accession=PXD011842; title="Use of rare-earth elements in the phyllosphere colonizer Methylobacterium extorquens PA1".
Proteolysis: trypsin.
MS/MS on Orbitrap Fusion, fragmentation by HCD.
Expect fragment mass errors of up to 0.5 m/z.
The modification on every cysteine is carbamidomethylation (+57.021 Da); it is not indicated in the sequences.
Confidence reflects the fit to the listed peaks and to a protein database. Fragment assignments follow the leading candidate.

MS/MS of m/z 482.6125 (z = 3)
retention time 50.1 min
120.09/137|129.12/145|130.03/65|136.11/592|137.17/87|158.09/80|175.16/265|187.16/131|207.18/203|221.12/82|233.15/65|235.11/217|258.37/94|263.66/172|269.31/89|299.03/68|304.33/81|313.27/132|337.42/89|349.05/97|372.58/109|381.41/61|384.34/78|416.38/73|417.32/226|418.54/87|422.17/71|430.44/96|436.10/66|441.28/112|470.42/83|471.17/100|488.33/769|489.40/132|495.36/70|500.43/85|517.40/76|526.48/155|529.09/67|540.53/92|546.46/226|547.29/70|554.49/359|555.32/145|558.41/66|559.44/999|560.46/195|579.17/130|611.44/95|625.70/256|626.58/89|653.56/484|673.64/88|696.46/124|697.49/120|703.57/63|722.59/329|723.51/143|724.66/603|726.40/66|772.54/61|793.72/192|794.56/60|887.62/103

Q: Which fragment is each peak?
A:
- 175.16: y1 +R
- 304.33: y2 +E
- 417.32: y3 +L
- 488.33: y4 +A
- 559.44: y5 +A
- 722.59: y6 +Y
- 793.72: y7 +A
- 384.34: b3 +IRN
- 441.28: b4 +G
- 554.49: b5 +L
- 653.56: b6 +V
- 724.66: b7 +A
- 887.62: b8 +Y
- 470.42: y4-H2O
- 136.11: imm. Y
- 489.40: y4 M+1
- 555.32: b5 M+1
- 560.46: y5 M+1
- 723.51: y6 M+1
- 794.56: y7 M+1

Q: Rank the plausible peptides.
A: IRNGLVAYAALER
How sure: confident, 99%

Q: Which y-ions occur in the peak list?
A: y1, y2, y3, y4, y5, y6 and y7.

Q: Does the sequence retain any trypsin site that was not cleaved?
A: 1, located after R2.

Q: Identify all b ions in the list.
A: b3, b4, b5, b6, b7 and b8.